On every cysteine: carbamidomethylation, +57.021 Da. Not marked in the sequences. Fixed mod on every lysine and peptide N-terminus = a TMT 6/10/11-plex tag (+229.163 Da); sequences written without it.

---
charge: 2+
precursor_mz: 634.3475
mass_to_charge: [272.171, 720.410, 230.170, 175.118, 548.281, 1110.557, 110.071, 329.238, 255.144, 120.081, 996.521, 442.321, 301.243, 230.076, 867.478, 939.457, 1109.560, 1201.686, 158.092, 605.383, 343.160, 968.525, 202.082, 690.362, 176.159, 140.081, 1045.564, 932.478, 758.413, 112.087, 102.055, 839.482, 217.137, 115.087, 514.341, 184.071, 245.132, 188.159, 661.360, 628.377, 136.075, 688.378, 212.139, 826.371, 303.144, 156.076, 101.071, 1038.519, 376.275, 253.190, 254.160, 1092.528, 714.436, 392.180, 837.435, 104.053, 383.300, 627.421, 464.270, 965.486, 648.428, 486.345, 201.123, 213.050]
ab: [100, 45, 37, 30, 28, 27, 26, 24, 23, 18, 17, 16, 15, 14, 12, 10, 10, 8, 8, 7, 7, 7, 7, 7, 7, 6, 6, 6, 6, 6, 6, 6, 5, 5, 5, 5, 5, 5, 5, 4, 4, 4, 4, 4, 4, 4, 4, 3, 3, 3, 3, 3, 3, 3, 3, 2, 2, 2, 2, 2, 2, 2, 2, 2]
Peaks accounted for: 175.118 (y1+) | 272.171 (y2+) | 548.281 (y4+) | 826.371 (y6+) | 939.457 (y7+) | 329.238 (b1+) | 442.321 (b2+) | 605.383 (b3+) | 720.410 (b4+) | 867.478 (b5+) | 996.521 (b6+) | 158.092 (y1-NH3+) | 254.160 (y2-H2O+) | 255.144 (y2-NH3+) | 301.243 (a1+) | 839.482 (a5+) | 968.525 (a6+) | 392.180 (internal LYD) | 102.055 (immonium E) | 112.087 (immonium R-NH3) | 120.081 (immonium F) | 136.075 (immonium Y) | 230.170 (cleaved tag)
Sequences that fit:
- VLYDFEPR, almost certain
PTMs: only the fixed ones
Calculated mass: 1266.6811 Da
Intensity explained: 65%
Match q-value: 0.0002
From protein: SH3 domain-containing RING finger protein 3 (NEMVEDRAFT_v1g163204, A7RVL2)
Protein's organism: Nematostella vectensis
Neutral mass: 1266.680 Da
Order taken from the database: none

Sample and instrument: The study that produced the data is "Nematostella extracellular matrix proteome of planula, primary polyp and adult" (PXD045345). The biological material was derived from Nematostella vectensis. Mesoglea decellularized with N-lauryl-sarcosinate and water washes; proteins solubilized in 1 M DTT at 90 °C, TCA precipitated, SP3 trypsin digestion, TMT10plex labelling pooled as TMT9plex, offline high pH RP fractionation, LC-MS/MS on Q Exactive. Sample details: material: decellularized mesoglea (extracellular matrix). Digestion: trypsin. These spectra were measured on Q Exactive.